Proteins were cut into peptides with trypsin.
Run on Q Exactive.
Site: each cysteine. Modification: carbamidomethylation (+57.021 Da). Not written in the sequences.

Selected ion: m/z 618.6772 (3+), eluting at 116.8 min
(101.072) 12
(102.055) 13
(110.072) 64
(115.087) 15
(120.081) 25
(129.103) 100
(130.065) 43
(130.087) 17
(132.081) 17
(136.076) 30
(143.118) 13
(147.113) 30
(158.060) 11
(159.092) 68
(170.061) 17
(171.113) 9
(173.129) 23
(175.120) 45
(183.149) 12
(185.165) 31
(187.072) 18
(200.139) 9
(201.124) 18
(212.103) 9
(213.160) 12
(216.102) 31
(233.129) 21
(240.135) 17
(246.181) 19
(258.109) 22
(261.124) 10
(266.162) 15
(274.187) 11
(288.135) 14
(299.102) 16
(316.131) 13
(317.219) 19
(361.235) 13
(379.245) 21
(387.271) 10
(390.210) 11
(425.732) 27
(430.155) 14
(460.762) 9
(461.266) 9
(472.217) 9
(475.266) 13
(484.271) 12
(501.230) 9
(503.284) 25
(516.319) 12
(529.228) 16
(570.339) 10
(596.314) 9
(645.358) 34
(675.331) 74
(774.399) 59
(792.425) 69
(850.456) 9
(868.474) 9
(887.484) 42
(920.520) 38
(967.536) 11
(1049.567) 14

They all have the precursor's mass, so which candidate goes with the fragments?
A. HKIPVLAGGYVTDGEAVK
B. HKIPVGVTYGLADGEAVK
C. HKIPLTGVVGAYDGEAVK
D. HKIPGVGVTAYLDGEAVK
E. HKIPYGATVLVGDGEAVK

Candidate E.

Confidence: secure
Peak labels:
E immonium 102.055
H immonium 110.072
y1-H2O 129.103
y1-NH3 130.087
Y immonium 136.076
y1 147.113
y2 246.181
int. GEA 258.109
b2 266.162
y3 317.219
b3-H2O 361.235
b3 379.245
b8-H2O++ 425.732
b9-H2O++ 475.266
b9++ 484.271
y5 503.284
y7 675.331
y8 774.399
b8-H2O 850.456
b8 868.474
y9 887.484
b9 967.536